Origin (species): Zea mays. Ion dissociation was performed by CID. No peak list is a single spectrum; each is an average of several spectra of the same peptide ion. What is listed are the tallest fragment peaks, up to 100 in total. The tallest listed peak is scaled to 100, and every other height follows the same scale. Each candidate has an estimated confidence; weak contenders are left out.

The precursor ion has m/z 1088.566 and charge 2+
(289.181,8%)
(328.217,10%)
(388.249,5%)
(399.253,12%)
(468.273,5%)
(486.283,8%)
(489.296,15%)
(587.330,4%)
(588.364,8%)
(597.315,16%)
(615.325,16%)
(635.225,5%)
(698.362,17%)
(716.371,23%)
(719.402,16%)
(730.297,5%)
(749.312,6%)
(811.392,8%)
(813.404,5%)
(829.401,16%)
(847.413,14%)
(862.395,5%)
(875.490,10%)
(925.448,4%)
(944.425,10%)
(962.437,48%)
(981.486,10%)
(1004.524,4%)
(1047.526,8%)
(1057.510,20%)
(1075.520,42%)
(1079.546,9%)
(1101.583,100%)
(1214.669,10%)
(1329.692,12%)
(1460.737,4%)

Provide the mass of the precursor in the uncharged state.
Evaluating 2 × (m/z − 1.00728) gives 2175.117 Da.

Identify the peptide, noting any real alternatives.
TILASETMDIPEGVMVTVAAK
Confidence in the match: 99%

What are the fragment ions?
- y_11, 1101.583
- b_9, 962.437
- b_10, 1075.520
- b_7, 716.371
- b_10-H2O, 1057.510
- b_7-H2O, 698.362
- y_7, 719.402
- b_6, 615.325
- b_6-H2O, 597.315
- b_8-H2O, 829.401
- y_5, 489.296
- b_8, 847.413
- b_4, 399.253
- y_13, 1329.692
- y_12, 1214.669
- b_3, 328.217
- b_9-H2O, 944.425
- y_19(2+), 981.486
- y_9, 875.490
- parent-H2O(2+), 1079.546
- a_10, 1047.526
- y_6, 588.364
- b_5, 486.283
- y_3, 289.181
- y_4, 388.249
- b_5-H2O, 468.273
- y_10, 1004.524
- y_14, 1460.737
- a_6, 587.330